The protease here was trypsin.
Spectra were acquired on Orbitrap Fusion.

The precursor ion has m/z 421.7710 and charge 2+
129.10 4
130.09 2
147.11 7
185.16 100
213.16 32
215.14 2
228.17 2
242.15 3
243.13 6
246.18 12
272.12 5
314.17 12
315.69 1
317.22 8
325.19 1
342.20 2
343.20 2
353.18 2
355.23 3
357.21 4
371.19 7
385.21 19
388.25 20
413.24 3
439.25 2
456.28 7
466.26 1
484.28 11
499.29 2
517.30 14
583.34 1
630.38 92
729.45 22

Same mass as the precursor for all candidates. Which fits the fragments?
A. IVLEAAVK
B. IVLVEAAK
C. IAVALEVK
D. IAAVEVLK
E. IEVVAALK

It's A: IVLEAAVK. The b and y ion matches total 9 for A, 6 for B, 4 for C, 5 for D and 5 for E.

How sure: almost certain, 99%
Interpreted peaks: 129.10 [y1-H2O]; 130.09 [y1-NH3]; 147.11 [y1]; 185.16 [a2]; 213.16 [b2]; 215.14 [internal-LE-CO]; 228.17 [y2-H2O]; 242.15 [internal-AAV]; 243.13 [internal-LE]; 246.18 [y2]; 272.12 [internal-EAA]; 314.17 [internal-LEA]; 315.69 [y6^2]; 317.22 [y3]; 342.20 [internal-VLE]; 371.19 [internal-EAAV]; 385.21 [internal-LEAA]; 388.25 [y4]; 413.24 [internal-VLEA]; 499.29 [y5-H2O]; 517.30 [y5]; 630.38 [y6]; 729.45 [y7]